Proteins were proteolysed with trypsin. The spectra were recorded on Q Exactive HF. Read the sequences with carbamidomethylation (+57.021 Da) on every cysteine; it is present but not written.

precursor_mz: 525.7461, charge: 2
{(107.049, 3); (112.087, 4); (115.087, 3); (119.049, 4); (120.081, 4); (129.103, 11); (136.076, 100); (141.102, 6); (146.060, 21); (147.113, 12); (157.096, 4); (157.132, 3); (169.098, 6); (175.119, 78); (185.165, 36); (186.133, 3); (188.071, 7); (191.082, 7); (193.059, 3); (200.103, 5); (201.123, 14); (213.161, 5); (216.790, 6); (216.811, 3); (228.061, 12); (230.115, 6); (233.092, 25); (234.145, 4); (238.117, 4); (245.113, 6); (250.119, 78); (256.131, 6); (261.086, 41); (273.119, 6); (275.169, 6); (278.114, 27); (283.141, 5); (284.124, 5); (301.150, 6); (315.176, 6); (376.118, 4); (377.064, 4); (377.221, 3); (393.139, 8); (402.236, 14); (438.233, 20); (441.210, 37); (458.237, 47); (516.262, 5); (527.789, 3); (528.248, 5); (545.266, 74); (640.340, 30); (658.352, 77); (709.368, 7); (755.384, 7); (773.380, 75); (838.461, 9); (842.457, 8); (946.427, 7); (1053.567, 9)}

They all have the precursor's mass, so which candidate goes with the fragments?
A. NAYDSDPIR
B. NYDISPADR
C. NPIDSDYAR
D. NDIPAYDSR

B, peptide NYDISPADR.

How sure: almost certain, 99%
Assignments: imm Y (136.076) | a2 (250.119) | y1 (175.119) | y6 (658.352) | y7 (773.380) | y5 (545.266) | y4 (458.237) | b2-NH3 (261.086) | y4-NH3 (441.210) | y6-H2O (640.340) | b2 (278.114) | IS internal (201.123) | b3 (393.139) | SPA internal (256.131) | PA internal (169.098) | y2-NH3 (273.119) | PA-CO internal (141.102) | PAD internal (284.124) | b3-NH3 (376.118) | SPA-H2O internal (238.117) | imm R-NH3 (112.087)